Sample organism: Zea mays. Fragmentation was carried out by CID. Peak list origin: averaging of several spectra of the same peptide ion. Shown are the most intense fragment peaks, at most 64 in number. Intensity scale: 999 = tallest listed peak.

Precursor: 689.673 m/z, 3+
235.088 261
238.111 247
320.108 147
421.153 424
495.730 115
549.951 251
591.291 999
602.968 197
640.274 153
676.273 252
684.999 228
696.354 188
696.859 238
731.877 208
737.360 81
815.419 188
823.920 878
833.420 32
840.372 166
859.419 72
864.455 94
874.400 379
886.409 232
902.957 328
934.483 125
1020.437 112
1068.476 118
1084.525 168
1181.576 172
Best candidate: MMGTPSAPLPPLPHGSFSDK [0.90]
Calculated mass: 2065.9965 Da | Residues whose order the peaks leave open: P5-S6, P8-L9, P11-L12, P13-H14, G15-K20
Marked peaks: a2 at 235.09, b3 at 320.11, b4 at 421.15, y11^2 at 591.29, y6 at 640.27, b7 at 676.27, y13^2 at 696.35, y13^2 13C at 696.86, y14^2 at 731.88, y16-NH3^2 at 815.42, y16^2 at 823.92, y8 at 874.40, b9 at 886.41, y18^2 at 902.96, y10 at 1084.53, y11 at 1181.58